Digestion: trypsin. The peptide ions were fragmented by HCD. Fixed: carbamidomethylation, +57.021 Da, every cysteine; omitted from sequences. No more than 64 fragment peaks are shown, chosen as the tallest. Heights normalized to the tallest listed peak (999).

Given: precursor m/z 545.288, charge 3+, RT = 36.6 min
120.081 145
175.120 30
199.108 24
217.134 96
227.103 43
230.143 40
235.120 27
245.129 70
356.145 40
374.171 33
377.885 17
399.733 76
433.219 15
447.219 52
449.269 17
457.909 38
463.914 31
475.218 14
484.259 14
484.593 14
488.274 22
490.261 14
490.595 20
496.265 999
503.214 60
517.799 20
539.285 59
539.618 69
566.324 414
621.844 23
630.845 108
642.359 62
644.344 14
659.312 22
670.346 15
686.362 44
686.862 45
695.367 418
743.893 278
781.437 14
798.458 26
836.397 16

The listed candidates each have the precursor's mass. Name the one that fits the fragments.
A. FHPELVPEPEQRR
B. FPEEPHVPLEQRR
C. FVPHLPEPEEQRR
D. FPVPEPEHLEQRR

Answer: B

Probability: 0.99
Matched peaks: F immonium 120.081, y_1 175.120, PE-CO internal 199.108, a_2 217.134, PE internal 227.103, y_3²⁺ 230.143, PH internal 235.120, b_2 245.129, PEE internal 356.145, b_3 374.171, y_6²⁺ 399.733, y_7²⁺ 449.269, y_11³⁺ 463.914, a_4 475.218, y_12³⁺ 496.265, b_4 503.214, y_8²⁺ 517.799, prec-H2O³⁺ 539.285, prec-H2O³⁺ 13C 539.618, y_9²⁺ 566.324, y_10-H2O²⁺ 621.844, y_10²⁺ 630.845, y_11-H2O²⁺ 686.362, y_11-H2O²⁺ 13C 686.862, y_11²⁺ 695.367, y_12²⁺ 743.893, y_6-NH3 781.437, y_6 798.458, b_7 836.397